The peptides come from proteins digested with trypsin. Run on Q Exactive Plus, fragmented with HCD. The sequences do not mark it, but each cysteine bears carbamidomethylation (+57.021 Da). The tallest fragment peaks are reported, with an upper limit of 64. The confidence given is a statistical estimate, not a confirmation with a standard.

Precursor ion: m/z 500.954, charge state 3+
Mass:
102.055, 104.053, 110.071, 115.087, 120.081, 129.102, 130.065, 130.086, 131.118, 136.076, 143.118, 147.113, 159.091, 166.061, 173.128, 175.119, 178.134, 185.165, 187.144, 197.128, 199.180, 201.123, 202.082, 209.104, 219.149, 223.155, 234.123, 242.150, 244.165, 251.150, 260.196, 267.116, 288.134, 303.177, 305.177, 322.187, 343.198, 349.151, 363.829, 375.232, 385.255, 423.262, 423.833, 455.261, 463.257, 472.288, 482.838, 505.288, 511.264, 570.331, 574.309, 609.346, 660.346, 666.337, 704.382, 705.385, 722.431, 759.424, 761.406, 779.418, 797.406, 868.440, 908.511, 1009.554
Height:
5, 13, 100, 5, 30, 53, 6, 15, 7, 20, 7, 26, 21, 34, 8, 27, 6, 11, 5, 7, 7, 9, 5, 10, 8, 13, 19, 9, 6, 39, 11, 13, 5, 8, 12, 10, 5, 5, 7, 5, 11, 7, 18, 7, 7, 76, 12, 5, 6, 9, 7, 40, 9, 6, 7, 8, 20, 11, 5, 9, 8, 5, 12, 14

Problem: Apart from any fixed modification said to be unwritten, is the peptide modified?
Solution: No modification to report.

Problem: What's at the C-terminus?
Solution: Residue: arginine (R).

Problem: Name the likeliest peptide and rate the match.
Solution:
1. IHAAVTWIHPVTR	secure

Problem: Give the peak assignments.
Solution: 110.071 = H immonium | 159.091 = W immonium | 173.128 = VT-CO internal | 175.119 = y1 | 197.128 = PV internal | 201.123 = VT internal | 209.104 = HA internal | 223.155 = a2 | 242.150 = AAV internal | 251.150 = b2 | 288.134 = TW internal | 305.177 = y5++ | 322.187 = b3 | 343.198 = AAVT internal | 375.232 = y3 | 455.261 = y4-NH3 | 463.257 = y12+++ | 472.288 = y4 | 609.346 = y5 | 722.431 = y6 | 761.406 = b7-H2O | 779.418 = b7 | 908.511 = y7 | 1009.554 = y8